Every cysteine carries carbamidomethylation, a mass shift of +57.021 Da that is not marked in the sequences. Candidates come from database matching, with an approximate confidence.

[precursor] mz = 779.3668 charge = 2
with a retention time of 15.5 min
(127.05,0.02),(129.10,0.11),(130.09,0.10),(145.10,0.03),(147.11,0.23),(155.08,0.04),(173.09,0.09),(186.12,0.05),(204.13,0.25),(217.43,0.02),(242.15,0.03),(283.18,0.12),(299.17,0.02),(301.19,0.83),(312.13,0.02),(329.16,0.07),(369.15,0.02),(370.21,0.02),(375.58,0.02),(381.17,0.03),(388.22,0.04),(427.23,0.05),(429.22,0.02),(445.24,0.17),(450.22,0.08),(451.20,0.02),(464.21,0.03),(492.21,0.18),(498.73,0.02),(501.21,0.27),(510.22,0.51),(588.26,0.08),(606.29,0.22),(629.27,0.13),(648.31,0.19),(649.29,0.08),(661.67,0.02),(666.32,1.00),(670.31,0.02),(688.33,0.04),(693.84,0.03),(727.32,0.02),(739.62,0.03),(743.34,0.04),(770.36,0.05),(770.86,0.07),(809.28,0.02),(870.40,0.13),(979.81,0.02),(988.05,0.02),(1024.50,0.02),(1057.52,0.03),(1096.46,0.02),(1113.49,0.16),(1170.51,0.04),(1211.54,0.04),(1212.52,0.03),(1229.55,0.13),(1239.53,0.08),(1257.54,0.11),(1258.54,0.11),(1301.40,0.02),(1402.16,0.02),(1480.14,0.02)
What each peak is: y3 = 301.19, b5 = 501.21, y2 = 204.13, y1 = 147.11, y14-H2O 2+ = 606.29, y5 = 445.24, b12 = 1113.49, b7 = 629.27, b9 = 870.40, a14 = 1229.55, y3-H2O = 283.18, b14 isotope = 1258.54, y1-H2O = 129.10, b14 = 1257.54, y1-NH3 = 130.09, b14-H2O = 1239.53, p-NH3 2+ = 770.86, b3 = 329.16, y2-H2O = 186.12, y5-H2O = 427.23, p-H2O 2+ = 770.36, y4 = 388.22, internal PG = 155.08, y8 = 688.33, b13 = 1170.51, internal P(ox)K = 242.15, y12 = 1057.52, internal GP(ox)K = 299.17, b12-NH3 = 1096.46, y4-H2O = 370.21, y8-H2O = 670.31, b3-NH3 = 312.13, b4-NH3 = 369.15
Top candidate: GDRGDAGP(ox)KGADGSPGK, 0.30

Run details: The sample material stems from Homo sapiens. Conditions of this sample: material: Dupuytren's cord explant tissue; clinical group: Dupuytren's disease. Cleavage enzyme: trypsin. The data come from Q Exactive.